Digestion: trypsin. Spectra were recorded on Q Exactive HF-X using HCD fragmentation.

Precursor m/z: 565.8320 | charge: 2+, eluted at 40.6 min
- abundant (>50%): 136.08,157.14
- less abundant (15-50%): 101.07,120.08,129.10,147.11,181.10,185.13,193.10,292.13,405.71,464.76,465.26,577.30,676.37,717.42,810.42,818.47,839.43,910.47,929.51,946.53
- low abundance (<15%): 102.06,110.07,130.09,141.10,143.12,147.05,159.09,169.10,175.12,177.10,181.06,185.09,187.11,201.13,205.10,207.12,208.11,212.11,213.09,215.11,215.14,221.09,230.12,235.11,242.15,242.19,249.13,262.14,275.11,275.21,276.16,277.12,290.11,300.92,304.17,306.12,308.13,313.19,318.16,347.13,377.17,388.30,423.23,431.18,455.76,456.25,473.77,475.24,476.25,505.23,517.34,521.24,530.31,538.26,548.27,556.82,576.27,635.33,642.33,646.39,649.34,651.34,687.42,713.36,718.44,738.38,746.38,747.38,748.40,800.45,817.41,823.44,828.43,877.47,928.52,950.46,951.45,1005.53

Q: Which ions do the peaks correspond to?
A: 147.11: y1, 275.21: y2, 388.30: y3, 517.34: y4, 646.39: y5, 717.42: y6, 818.47: y7, 946.53: y8, 473.77: y8 2+, 530.31: y9 2+, 185.13: b2, 313.19: b3, 129.10: y1-H2O, 130.09: y1-NH3, 928.52: y8-H2O, 929.51: y8-NH3, 464.76: y8-H2O 2+, 465.26: y8-NH3 2+, 839.43: b8-NH3, 157.14: a2, 431.18: int(TAEE), 101.07: imm Q, 102.06: imm E

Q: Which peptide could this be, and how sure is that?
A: AIQTAEELKK
Reliability: secure

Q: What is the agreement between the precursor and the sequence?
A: Theoretical m/z 565.8244; mass error +13.4 ppm.